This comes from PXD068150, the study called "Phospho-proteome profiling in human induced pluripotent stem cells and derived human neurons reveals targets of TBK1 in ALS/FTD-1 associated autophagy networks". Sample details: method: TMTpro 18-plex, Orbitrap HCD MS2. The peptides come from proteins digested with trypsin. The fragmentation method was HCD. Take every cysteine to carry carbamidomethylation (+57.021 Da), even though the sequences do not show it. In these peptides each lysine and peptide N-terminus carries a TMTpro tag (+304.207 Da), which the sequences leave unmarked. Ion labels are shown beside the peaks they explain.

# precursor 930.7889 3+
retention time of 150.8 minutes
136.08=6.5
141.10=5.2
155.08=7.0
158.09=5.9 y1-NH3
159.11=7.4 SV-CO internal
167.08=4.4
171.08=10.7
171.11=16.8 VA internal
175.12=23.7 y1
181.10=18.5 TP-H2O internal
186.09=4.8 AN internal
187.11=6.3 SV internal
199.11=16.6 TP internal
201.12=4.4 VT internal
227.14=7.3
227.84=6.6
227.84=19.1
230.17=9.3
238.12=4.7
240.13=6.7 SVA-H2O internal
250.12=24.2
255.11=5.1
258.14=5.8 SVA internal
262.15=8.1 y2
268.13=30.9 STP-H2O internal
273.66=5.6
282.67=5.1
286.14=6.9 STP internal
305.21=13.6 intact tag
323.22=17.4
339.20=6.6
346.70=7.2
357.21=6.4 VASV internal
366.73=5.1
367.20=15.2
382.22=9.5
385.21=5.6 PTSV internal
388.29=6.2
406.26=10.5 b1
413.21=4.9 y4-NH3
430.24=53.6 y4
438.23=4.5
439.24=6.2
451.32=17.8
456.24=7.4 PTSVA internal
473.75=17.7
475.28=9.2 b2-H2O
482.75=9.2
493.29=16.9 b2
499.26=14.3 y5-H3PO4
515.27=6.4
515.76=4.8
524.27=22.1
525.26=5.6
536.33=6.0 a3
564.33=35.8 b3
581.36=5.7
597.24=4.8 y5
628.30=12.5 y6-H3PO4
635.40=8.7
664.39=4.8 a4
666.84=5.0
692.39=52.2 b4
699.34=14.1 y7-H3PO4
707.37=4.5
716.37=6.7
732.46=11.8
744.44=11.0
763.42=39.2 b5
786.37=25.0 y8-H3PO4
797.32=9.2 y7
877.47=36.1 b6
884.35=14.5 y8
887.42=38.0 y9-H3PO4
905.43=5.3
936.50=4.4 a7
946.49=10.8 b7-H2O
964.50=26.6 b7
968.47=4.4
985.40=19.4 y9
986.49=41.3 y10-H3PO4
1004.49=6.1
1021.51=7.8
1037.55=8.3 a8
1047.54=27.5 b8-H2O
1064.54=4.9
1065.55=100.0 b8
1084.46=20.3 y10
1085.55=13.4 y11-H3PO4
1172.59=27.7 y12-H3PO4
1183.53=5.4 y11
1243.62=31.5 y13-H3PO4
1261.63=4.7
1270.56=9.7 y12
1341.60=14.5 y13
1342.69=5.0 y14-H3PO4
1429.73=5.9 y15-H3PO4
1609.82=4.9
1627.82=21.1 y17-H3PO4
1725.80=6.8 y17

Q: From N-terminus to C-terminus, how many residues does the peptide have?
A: Number of residues: 25.

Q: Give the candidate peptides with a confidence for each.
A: TSAQANSTPTSVASVVTSAES(+79.97)PASR
Chance of being right: 0.99

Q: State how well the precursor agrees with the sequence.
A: The m/z calculates to 930.7874, so the error is +1.6 ppm.

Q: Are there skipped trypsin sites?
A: Zero missed sites.